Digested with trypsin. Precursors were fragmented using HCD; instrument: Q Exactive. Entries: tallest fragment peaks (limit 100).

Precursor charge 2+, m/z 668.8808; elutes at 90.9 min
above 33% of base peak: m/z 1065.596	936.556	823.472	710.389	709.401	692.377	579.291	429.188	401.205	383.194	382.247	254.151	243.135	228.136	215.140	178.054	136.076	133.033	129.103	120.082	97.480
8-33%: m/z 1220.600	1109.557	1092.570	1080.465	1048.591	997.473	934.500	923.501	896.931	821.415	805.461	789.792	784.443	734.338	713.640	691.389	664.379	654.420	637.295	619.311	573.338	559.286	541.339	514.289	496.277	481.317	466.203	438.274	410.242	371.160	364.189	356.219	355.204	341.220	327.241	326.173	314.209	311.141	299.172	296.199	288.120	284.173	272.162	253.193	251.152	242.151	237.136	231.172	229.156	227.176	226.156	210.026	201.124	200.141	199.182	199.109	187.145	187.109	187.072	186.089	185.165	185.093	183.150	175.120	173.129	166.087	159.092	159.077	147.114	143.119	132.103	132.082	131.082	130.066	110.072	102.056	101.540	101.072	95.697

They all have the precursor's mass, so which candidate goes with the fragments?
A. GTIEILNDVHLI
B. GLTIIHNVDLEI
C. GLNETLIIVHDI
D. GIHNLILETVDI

Answer A: GTIEILNDVHLI. Ion types: b and y; matched: 12 for A, 3 for B, 1 for C and 2 for D.

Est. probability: 0.99
Ions assigned: y7 823.472, b3-H2O 254.151, y3 382.247, y8 936.556, b4 401.205, y6-H2O 692.377, y6 710.389, b4-H2O 383.194, y9 1065.596, H immonium 110.072, b5-H2O 496.277, internal ILN 341.220, b5 514.289, b3 272.162, b2 159.077, y4 481.317, y7-H2O 805.461, E immonium 102.056, a2 131.082, y1 132.103, y2-H2O 227.176, b10 1092.570, internal IEI 356.219, internal NDVH 466.203